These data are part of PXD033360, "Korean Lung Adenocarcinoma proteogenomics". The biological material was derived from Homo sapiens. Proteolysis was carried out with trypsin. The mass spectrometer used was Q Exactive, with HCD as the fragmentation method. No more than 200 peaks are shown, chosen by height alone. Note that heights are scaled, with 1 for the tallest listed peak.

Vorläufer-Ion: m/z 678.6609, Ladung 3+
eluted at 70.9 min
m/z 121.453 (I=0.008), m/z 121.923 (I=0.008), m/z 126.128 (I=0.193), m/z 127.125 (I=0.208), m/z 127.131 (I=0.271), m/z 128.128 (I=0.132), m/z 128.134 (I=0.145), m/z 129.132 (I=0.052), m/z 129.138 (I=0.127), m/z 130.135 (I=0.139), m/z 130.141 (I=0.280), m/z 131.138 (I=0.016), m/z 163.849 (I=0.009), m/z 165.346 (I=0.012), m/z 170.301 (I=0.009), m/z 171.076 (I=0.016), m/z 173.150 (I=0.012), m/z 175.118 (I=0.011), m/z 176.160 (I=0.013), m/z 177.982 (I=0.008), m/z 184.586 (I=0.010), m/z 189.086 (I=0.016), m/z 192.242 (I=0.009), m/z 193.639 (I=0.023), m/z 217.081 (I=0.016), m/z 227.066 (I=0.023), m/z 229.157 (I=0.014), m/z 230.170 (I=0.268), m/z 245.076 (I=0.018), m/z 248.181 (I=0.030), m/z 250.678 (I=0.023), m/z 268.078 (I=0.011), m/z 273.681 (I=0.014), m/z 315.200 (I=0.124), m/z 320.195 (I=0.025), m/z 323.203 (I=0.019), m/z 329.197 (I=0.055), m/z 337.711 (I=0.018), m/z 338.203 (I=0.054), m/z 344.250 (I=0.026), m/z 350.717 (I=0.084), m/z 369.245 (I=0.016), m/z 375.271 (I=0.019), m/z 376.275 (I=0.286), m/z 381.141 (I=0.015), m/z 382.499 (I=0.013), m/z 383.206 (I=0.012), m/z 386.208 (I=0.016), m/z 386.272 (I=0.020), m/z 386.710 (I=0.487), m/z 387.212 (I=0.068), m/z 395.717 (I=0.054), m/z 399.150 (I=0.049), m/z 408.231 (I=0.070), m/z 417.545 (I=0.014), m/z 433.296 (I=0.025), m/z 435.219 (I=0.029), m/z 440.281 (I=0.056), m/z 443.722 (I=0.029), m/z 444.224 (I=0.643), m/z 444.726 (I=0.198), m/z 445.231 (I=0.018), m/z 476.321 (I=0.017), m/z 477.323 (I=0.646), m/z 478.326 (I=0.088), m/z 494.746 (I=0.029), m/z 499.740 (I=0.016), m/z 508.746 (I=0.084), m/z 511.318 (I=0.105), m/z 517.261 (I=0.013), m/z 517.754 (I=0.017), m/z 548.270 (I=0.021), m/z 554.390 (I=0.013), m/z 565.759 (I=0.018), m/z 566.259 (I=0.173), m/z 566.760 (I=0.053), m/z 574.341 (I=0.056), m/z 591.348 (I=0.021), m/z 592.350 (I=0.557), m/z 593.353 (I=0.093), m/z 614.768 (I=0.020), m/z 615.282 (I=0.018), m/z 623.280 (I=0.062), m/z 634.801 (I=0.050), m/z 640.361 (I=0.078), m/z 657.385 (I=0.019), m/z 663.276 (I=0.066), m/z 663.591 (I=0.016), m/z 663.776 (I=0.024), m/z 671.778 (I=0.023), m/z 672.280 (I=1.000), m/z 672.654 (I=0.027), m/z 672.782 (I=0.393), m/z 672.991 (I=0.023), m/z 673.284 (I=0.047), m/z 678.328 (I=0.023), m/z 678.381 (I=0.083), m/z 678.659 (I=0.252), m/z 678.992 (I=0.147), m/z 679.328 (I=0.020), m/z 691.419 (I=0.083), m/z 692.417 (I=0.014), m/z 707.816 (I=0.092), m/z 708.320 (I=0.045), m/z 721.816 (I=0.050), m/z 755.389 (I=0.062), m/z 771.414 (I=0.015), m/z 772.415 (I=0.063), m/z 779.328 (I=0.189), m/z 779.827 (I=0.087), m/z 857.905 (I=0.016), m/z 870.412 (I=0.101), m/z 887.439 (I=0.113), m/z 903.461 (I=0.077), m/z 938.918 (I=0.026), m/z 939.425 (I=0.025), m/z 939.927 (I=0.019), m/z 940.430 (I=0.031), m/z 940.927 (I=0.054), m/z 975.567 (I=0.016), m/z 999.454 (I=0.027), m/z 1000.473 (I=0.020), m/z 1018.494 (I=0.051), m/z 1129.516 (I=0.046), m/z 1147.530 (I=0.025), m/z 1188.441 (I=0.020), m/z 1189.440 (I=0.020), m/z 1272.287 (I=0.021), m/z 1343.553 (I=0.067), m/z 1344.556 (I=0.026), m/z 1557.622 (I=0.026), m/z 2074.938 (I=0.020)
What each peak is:
376.275 → y1+
477.323 → y2+
592.350 → y3+
691.419 → y4+
903.461 → y6+
1018.494 → y7+
1147.530 → y8+
386.272 → b1+
193.639 → b1++
229.157 → b2++
657.385 → b4+
329.197 → b4++
772.415 → b5+
386.710 → b5++
887.439 → b6+
444.224 → b6++
508.746 → b7++
566.259 → b8++
614.768 → b9++
1343.553 → b10+
672.280 → b10++
721.816 → b11++
779.328 → b12++
574.341 → y3-H2O+
443.722 → y6-NH3++
1000.473 → y7-H2O+
1129.516 → y8-H2O+
565.759 → y8-NH3++
440.281 → b2-NH3+
511.318 → b3-NH3+
640.361 → b4-NH3+
320.195 → b4-H2O++
755.389 → b5-NH3+
870.412 → b6-NH3+
435.219 → b6-H2O++
999.454 → b7-NH3+
499.740 → b7-H2O++
663.276 → b10-H2O++
672.654 → parent-H2O+++
678.659 → parent+++
189.086 → int. DT-CO
217.081 → int. DT
227.066 → int. ED-H2O
245.076 → int. ED
230.170 → tag ion
126.128 → reporter ion
127.125 → reporter ion
127.131 → reporter ion
128.128 → reporter ion
128.134 → reporter ion
129.132 → reporter ion
129.138 → reporter ion
130.135 → reporter ion
130.141 → reporter ion
131.138 → reporter ion
387.212 → b5++ M+1
444.726 → b6++ M+1
445.231 → b6++ M+2
478.326 → y2+ M+1
566.760 → b8++ M+1
593.353 → y3+ M+1
663.776 → b10-H2O++ M+1
672.782 → b10++ M+1
672.991 → parent-H2O+++ M+1
673.284 → b10++ M+2
678.992 → parent+++ M+1
679.328 → parent+++ M+2
692.417 → y4+ M+1
779.827 → b12++ M+1
1344.556 → b10+ M+1
Candidates, best first:
* (+229.16)-RAAEDDEDD(-18.01)DVDTK(+229.16)	0.75
* (+229.16)-RAAEDDEDDD(-18.01)VDTK(+229.16)	0.10
Localization is not certain.
Protein: Prothymosin alpha (PTMA, P06454)